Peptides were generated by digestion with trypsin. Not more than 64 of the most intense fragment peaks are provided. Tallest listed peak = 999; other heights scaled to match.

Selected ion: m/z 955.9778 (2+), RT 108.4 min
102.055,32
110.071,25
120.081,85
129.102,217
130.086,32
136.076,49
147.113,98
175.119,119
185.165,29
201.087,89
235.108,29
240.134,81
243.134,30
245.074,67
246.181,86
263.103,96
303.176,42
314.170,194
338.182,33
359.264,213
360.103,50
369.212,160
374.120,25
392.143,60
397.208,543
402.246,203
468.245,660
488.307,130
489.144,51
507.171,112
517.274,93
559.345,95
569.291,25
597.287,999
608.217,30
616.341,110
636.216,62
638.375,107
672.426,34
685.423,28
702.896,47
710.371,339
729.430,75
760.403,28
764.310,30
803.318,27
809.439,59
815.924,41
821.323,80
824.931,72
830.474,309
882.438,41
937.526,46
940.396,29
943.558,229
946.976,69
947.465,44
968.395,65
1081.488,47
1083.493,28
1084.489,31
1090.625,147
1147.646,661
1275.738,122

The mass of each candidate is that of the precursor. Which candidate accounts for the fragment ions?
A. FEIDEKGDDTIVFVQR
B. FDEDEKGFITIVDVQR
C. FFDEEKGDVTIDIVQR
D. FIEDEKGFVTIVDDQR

Result: B, FDEDEKGFITIVDVQR. Tally of matched b and y ions: 4 for A, 24 for B, 6 for C and 3 for D.

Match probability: 99%
Matched peaks: 175.119 [y1+], 303.176 [y2+], 402.246 [y3+], 517.274 [y4+], 616.341 [y5+], 729.430 [y6+], 830.474 [y7+], 943.558 [y8+], 1090.625 [y9+], 1147.646 [y10+], 1275.738 [y11+], 638.375 [y11++], 702.896 [y12++], 760.403 [y13++], 824.931 [y14++], 882.438 [y15++], 263.103 [b2+], 392.143 [b3+], 507.171 [b4+], 636.216 [b5+], 764.310 [b6+], 821.323 [b7+], 968.395 [b8+], 1081.488 [b9+], 815.924 [y14-H2O++], 803.318 [b7-H2O+], 235.108 [a2+], 608.217 [a5+], 946.976 [prec-H2O++], 947.465 [prec-NH3++], 245.074 [internal-DE], 314.170 [internal-VDV], 360.103 [internal-DED], 374.120 [internal-EDE], 489.144 [internal-DEDE], 102.055 [imm(E)], 120.081 [imm(F)]